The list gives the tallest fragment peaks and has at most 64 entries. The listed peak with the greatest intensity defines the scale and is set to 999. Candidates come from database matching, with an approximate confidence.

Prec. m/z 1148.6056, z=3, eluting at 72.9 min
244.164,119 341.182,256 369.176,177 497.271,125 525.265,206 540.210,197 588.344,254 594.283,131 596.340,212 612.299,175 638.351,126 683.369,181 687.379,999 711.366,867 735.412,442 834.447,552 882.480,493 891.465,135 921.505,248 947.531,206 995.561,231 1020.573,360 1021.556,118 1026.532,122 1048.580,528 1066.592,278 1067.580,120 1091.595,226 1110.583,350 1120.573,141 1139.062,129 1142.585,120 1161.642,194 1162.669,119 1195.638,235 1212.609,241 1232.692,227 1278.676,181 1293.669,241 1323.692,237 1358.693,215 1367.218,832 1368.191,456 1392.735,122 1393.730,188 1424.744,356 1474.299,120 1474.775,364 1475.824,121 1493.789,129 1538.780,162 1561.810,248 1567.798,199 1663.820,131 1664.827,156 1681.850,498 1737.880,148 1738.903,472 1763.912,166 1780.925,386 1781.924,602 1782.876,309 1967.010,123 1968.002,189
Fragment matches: 711.366 -> b7+; 1367.218 -> y25++; 1781.924 -> y15+ M+1; 1048.580 -> y9-H2O+; 1681.850 -> y14+; 882.480 -> y7+; 735.412 -> y6+; 1780.925 -> y15+; 1020.573 -> b10+; 1424.744 -> y12+; 1066.592 -> y9+; 341.182 -> a4+; 588.344 -> y5+; 921.505 -> b9+; 1212.609 -> y22++; 1323.692 -> y11+; 1195.638 -> y10+; 995.561 -> y8+; 1091.595 -> b11+; 1358.693 -> y25-NH3++; 1567.798 -> y13+; 1968.002 -> y17+ M+1; 683.369 -> a7+; 369.176 -> b4+; 612.299 -> b6+; 1763.912 -> y15-NH3+; 1664.827 -> y14-NH3+; 594.283 -> b6-H2O+; 1663.820 -> y14-H2O+; 497.271 -> b5+; 1967.010 -> y17+; 1142.585 -> parent-H2O+++; 244.164 -> y2+
ID: DGPVKDVPLVANSGQSVVNE[Methyl]TQEALFFTSRPK
Confidence: fairly high
PTMs: methylation on E20 | Molecular formula: C152H243N41O50 | Theoretical neutral mass: 3442.7732 Da | Share of listed intensity explained: 57% | Cleavages seen: 20 of 31 | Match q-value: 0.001 | Residues the ladder does not order: D1-V4, P8-L9, N12-Q15, S16-V17, T28-R30, P31-K32

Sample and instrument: In terms of species, the sample is from Maribacter sp. MAR_2009_72. The sample: strain: MAR_2009_72 (DSM 29384); material: cells; medium: HaHa_100V with 0.3 g/L casamino acids; treatment: galactose; dose: 2 g/L; time: harvest at OD600 0.25. Protein digestion was performed with trypsin. Run on Q Exactive HF, fragmented with HCD.